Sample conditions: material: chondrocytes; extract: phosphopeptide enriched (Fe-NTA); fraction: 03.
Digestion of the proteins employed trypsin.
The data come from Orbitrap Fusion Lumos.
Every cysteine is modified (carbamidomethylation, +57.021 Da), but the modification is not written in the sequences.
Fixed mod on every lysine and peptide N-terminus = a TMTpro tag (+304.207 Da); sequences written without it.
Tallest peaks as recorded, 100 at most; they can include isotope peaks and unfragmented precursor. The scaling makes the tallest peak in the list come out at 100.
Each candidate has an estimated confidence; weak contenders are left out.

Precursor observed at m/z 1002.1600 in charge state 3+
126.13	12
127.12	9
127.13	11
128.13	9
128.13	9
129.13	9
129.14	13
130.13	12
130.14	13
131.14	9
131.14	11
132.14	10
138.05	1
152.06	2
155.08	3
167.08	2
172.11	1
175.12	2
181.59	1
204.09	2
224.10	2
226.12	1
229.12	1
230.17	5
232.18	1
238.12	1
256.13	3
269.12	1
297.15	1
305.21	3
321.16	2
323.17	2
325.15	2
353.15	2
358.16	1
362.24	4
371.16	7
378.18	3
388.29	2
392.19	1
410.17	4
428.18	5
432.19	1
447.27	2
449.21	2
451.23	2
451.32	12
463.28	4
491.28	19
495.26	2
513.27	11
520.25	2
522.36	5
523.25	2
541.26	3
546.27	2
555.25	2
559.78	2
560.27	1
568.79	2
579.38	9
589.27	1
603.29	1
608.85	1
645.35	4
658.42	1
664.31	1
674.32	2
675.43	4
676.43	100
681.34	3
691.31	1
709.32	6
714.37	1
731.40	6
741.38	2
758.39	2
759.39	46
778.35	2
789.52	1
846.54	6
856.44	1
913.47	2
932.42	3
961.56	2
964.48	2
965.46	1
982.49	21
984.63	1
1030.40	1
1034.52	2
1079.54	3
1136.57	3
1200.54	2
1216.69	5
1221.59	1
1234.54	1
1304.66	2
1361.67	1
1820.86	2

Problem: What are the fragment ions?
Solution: 451.32 = y1+ +K | 522.36 = y2+ +A | 579.38 = y3+ +G | 676.43 = y4+ +P | 789.52 = y5+ +I | 846.54 = y6+ +G | 961.56 = y7+ +D | 1216.69 = y10+ +PGT | 608.85 = y10++ | 362.24 = b1+ +G | 491.28 = b2+ +E | 645.35 = b4+ +PG | 759.39 = b5+ +N | 856.44 = b6+ +P | 913.47 = b7+ +G | 1234.54 = b10+ +S(ph)PG | 658.42 = y4-H2O+ | 741.38 = b5-H2O+ | 982.49 = b8-H3PO4+ | 1079.54 = b9-H3PO4+ | 1136.57 = b10-H3PO4+ | 1304.66 = b12-H3PO4+ | 1361.67 = b13-H3PO4+ | 463.28 = a2+ | 731.40 = a5+ | 155.08 = internal PG | 226.12 = internal GPA | 238.12 = internal PGT-H2O | 256.13 = internal PGT | 269.12 = internal PGN | 297.15 = internal PAGA | 323.17 = internal PGPA | 371.16 = internal PGTD | 428.18 = internal PGTDG | 451.23 = internal PGPAGA | 541.26 = internal PGTDGI | 305.21 = intact tag | 126.13 = reporter | 127.12 = reporter | 127.13 = reporter | 128.13 = reporter | 128.13 = reporter | 129.13 = reporter | 129.14 = reporter | 130.13 = reporter | 130.14 = reporter | 131.14 = reporter | 131.14 = reporter | 132.14 = reporter

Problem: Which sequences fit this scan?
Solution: GEPGNPGS(ph)PGPAGASGNPGTDGIPGAK (confident)

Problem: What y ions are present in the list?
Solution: y1, y2, y3, y4, y5, y6, y7 and y10.

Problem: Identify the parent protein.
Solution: Collagen alpha-1(II) chain (Col2a1, P28481), residues 393 to 419.

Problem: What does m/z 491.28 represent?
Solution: m/z 491.28 is b2+: the first 2 residues (GE), charge 1+.

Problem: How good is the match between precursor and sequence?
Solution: The calculated m/z comes out at 1002.1601, for an error of -0.1 ppm.